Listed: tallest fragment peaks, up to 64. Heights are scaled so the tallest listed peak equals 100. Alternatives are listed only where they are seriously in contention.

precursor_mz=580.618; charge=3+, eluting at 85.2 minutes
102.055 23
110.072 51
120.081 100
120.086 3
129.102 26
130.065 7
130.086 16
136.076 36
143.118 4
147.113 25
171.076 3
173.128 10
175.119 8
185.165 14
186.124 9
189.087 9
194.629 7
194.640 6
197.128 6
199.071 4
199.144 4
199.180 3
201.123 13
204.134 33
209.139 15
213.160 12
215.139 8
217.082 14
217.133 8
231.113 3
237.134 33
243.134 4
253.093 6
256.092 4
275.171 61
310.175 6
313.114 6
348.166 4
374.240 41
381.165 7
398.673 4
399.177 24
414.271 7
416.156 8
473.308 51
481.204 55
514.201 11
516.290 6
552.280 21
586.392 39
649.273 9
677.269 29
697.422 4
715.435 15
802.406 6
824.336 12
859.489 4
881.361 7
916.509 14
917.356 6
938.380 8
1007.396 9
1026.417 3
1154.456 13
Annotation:
  120.081 imm. F
  275.171 y3
  473.308 y5
  110.072 imm. H
  374.240 y4
  586.392 y6
  136.076 imm. Y
  204.134 y2
  677.269 b5
  129.102 y1-H2O
  147.113 y1
  399.177 b3
  102.055 imm. E
  130.086 y1-NH3
  715.435 y7
  185.165 int(IV-CO)
  217.082 int(SE)
  916.509 y10
  1154.456 b10
  213.160 int(IV)
  824.336 b6
  514.201 b4
  186.124 y2-H2O
  649.273 a5
  189.087 int(SE-CO)
  1007.396 b9-H2O
  938.380 b8
  215.139 int(EI-CO)
  416.156 int(HN(+0.98)Y)
  881.361 b7
  381.165 b3-H2O
  253.093 int(HN(+0.98))
  859.489 y9
  199.144 int(VV)
  199.071 int(SE-H2O)
  243.134 int(EI)
  697.422 y7-H2O
Sequences that fit:
* NFHN(+0.98)YFGGSEIVVAGK 0.95
Modifications: deamidation on N4 | Elemental formula: C80H114N20O24 | Explained intensity: 75% | Protein match: Inter-alpha-trypsin inhibitor heavy chain H2 (ITIH2, P19823) | Location: 517-532 | Species: Homo sapiens | Observed mass: 1738.832 Da | Order not shown by the fragments: N1-H3

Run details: The sample was obtained from Homo sapiens. Recorded for this sample: extract: depleted plasma, basic reversed-phase peptide fraction; fraction: 1. Ions fragmented via HCD.